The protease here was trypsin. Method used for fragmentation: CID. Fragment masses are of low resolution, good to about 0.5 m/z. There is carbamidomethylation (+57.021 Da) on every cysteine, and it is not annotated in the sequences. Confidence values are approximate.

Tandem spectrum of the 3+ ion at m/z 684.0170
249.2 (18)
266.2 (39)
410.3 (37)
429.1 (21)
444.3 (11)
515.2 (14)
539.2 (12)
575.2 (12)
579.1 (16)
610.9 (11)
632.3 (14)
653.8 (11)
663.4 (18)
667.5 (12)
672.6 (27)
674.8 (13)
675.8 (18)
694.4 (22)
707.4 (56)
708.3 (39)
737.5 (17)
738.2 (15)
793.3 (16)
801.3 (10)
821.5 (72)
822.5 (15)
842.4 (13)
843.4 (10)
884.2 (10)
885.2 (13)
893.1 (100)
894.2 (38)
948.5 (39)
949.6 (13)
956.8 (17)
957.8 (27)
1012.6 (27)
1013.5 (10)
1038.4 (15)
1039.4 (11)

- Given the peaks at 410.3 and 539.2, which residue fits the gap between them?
  A gap of 128.9 fits glutamate (E), residue mass 129.0.

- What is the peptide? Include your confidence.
  HQTVLDNTEGK[+6.0201]NPAEWAK[+6.0201], firm

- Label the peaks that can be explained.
  249.2 b(2)-NH3, 266.2 b(2), 410.3 y(3), 539.2 y(4), 663.4 b(12)-H2O(2+), 672.6 b(12)(2+), 694.4 b(6), 707.4 y(6), 793.3 y(14)(2+), 821.5 y(7), 822.5 y(7) isotope, 842.4 y(15)(2+), 884.2 y(16)-H2O(2+), 893.1 y(16)(2+), 1012.6 y(9), 1013.5 y(9) isotope, 1038.4 b(9), 1039.4 b(9) isotope

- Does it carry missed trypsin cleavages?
  None.

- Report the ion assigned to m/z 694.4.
  That's b(6) at m/z 694.4, in other words the first 6 residues (HQTVLD), charge 1+.